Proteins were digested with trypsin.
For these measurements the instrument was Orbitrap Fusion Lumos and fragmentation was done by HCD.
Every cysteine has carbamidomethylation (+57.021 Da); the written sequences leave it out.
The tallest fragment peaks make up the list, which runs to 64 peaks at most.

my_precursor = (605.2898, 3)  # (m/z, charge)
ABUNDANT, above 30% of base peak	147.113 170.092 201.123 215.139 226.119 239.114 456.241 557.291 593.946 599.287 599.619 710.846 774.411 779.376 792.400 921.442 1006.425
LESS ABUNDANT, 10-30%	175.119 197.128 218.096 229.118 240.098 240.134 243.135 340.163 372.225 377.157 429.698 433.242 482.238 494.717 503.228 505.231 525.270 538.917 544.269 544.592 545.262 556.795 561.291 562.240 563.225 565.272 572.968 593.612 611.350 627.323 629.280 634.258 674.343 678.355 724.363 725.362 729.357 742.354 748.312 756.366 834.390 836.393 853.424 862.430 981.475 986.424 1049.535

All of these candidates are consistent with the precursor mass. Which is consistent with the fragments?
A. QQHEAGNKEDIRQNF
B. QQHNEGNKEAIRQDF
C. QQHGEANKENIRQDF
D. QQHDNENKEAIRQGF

QQHGEANKENIRQDF (C).

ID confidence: 0.99
Marked peaks:
565.272  y4
678.355  y5
792.400  y6
921.442  y7
1049.535  y8
525.270  y8++
710.846  y12++
779.376  y13++
834.390  y14-H2O++
239.114  b2-H2O
240.098  b2-NH3
377.157  b3-NH3
562.240  b5-H2O
563.225  b5-NH3
634.258  b6-NH3
503.228  b9-NH3++
599.287  p-H2O+++
599.619  p-NH3+++